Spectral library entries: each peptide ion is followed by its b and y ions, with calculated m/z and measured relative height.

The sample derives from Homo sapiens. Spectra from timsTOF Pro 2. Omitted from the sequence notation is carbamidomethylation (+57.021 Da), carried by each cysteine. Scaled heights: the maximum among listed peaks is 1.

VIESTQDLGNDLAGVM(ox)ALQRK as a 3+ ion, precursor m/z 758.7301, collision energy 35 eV
213.16,0.382 <b2>
342.20,0.355 <b3>
431.27,0.312 <y3>
459.76,0.607 <y8++>
495.28,0.516 <y9++>
551.82,0.720 <y10++>
609.34,0.570 <y11++>
615.39,0.382 <y5>
658.34,0.204 <b6>
666.36,0.532 <y12++>
694.87,1.000 <y13++>
751.41,0.446 <y14++>
762.43,0.543 <y6>
773.37,0.296 <b7>
808.92,0.812 <y15++>
872.95,0.688 <y16++>
918.52,0.333 <y8>
923.48,0.446 <y17++>
966.99,0.570 <y18++>
989.56,0.349 <y9>
1031.52,0.419 <y19++>
1088.06,0.452 <y20++>
1102.64,0.339 <y10>
1388.73,0.220 <y13>

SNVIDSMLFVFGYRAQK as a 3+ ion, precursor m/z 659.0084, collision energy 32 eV
202.08,0.345 <b2>
275.17,0.057 <y2>
301.15,0.050 <b3>
414.23,0.213 <b4>
502.31,0.273 <y4>
558.30,0.397 <y9++>
614.85,0.690 <y10++>
616.29,0.248 <b6>
665.37,0.203 <y5>
680.37,0.313 <y11++>
722.39,0.670 <y6>
723.88,0.402 <y12++>
781.40,0.667 <y13++>
837.94,1.000 <y14++>
850.93,0.208 <b15++>
860.42,0.062 <b8>
869.46,0.330 <y7>
887.47,0.333 <y15++>
968.53,0.340 <y8>
1115.60,0.191 <y9>
1228.68,0.154 <y10>
1446.76,0.099 <y12>

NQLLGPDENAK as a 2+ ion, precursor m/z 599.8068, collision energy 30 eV
243.11,0.441 <b2>
356.19,0.600 <b3>
461.24,0.469 <y4>
469.28,0.396 <b4>
576.26,0.282 <y5>
673.32,0.318 <y6>
730.34,1.000 <y7>
843.42,0.359 <y8>
956.50,0.384 <y9>
981.46,0.200 <b9>
1052.50,0.241 <b10>

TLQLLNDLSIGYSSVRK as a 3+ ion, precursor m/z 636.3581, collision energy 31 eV
215.14,0.502 <b2>
288.68,0.435 <y5++>
343.20,0.512 <b3>
370.21,0.610 <y6++>
398.72,0.512 <y7++>
456.28,0.477 <b4>
489.31,0.277 <y4>
498.78,0.393 <y9++>
555.32,0.302 <y10++>
576.35,0.330 <y5>
612.83,0.256 <y11++>
669.85,0.541 <y12++>
683.41,0.295 <b6>
726.40,1.000 <y13++>
739.41,0.260 <y6>
782.94,0.568 <y14++>
796.43,0.695 <y7>
798.44,0.267 <b7>
846.97,0.446 <y15++>
909.52,0.239 <y8>
911.52,0.235 <b8>
996.55,0.189 <y9>
998.55,0.274 <b9>
1109.63,0.446 <y10>
1224.66,0.242 <y11>
1338.70,0.228 <y12>